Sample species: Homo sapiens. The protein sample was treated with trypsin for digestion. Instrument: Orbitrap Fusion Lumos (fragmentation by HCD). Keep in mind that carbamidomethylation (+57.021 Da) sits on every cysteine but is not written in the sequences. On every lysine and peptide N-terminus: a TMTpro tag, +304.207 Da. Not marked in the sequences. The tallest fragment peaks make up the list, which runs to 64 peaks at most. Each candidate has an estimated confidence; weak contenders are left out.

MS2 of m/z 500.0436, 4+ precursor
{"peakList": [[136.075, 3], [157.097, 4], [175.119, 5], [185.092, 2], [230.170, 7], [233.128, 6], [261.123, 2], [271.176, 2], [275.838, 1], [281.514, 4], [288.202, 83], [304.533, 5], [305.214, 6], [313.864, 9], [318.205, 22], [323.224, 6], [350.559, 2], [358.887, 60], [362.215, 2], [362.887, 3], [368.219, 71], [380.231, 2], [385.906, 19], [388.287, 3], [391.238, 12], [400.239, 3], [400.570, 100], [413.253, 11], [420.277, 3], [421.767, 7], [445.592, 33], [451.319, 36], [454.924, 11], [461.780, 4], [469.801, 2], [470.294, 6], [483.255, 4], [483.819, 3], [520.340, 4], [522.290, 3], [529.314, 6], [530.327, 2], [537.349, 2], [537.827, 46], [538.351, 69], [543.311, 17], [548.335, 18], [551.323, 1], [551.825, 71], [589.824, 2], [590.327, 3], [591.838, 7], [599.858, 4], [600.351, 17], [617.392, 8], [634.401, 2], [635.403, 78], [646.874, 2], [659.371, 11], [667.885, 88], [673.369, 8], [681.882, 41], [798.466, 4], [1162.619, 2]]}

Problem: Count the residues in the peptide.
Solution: Number of residues: 11.

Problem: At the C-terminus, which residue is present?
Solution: K = lysine.

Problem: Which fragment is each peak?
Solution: 136.08: immonium Y, 157.10: int. PS-CO, 185.09: int. PS, 233.13: int. PY-CO, 261.12: int. PY, 281.51: b4+++, 305.21: whole tag, 313.86: b5+++, 318.21: y3++, 368.22: b6+++, 400.57: b7+++, 413.25: b4-NH3++, 421.77: b4++, 451.32: y1+, 454.92: b8+++, 461.78: b5-NH3++, 470.29: b5++, 520.34: y2-H2O+, 538.35: y2+, 543.31: b6-NH3++, 551.83: b6++, 591.84: b7-NH3++, 600.35: b7++, 617.39: y3-H2O+, 635.40: y3+, 673.37: b8-NH3++, 681.88: b8++, 798.47: y4+

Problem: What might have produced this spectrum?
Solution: {"RRPQPYPYPSK": "99%"}